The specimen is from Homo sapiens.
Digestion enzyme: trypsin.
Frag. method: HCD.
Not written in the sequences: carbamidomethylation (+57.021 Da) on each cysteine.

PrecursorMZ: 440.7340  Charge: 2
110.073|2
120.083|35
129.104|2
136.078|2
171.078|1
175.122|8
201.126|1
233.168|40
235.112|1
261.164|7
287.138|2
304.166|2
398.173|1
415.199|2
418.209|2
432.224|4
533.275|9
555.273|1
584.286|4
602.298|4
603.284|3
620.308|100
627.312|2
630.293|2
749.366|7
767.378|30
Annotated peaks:
y1 +R: 175.122
y2 +E: 304.166
y3 +Q: 432.224
y4 +T: 533.275
y5 +S: 620.308
y6 +F: 767.378
b2 +LF: 261.164
y2-NH3: 287.138
y3-NH3: 415.199
y5-H2O: 602.298
y5-NH3: 603.284
y6-H2O: 749.366
a2: 233.168
internal FS: 235.112
immonium F: 120.083
Call: LFSTQER [99%]
Modifications: none
Molecular formula: C38H61N11O13
Monoisotopic mass: 879.4450 Da
Mass error: +9.5 ppm
Share of listed intensity explained: 93%
Bonds covered: 6 of 6
Protein match: Probable inactive tRNA-specific adenosine deaminase-like protein 3 (ADAT3, Q96EY9)
Residues: 164-170
Measured neutral mass: 879.453 Da